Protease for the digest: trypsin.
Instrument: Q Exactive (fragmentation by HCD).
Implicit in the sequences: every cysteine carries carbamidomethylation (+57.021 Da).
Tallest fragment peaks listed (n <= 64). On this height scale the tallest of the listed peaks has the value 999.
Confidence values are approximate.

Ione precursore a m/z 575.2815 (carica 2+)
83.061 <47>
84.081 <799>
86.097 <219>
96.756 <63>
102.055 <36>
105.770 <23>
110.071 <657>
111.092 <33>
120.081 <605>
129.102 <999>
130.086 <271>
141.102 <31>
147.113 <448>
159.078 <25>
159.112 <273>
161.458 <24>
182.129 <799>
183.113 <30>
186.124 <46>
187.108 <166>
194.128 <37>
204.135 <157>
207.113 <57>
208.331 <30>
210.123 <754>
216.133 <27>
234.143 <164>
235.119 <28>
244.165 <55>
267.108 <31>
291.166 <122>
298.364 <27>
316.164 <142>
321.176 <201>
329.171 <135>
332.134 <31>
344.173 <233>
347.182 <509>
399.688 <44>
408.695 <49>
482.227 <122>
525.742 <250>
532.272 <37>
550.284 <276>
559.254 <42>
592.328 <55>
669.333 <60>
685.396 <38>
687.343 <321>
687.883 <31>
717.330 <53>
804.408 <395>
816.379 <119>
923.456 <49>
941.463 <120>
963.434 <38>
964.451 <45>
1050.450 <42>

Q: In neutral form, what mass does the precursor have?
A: (m/z − 1.00728) × 2 = 1148.548 Da.

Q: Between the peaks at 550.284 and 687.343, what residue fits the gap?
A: For a gap of 137.059, the match is histidine (H), with residue mass 137.059.

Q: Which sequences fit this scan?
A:
#1 VSFEHGTTSGK [0.99]

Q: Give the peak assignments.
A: 129.102 -> y1-H2O; 84.081 -> Imm-K-NH3; 110.071 -> Imm-H; 120.081 -> Imm-F; 147.113 -> y1; 687.343 -> y7; 550.284 -> y6; 159.112 -> a2; 130.086 -> y1-NH3; 525.742 -> y10^2+; 344.173 -> y7^2+; 187.108 -> b2; 204.135 -> y2; 316.164 -> b3-H2O; 291.166 -> y3; 482.227 -> y9^2+; 816.379 -> y8; 669.333 -> y7-H2O; 408.695 -> y8^2+; 186.124 -> y2-H2O; 399.688 -> y8-H2O^2+; 963.434 -> y9; 532.272 -> y6-H2O; 102.055 -> Imm-E; 267.108 -> int(EH); 159.078 -> int(GT)

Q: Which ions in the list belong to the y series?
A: y1, y2, y3, y6, y7, y8, y9 and y10.

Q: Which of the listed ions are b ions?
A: b2.

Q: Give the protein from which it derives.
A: Fas apoptotic inhibitory molecule 1 (TRIADDRAFT_60855, B3S9C3, Trichoplax adhaerens), residues 21 to 31.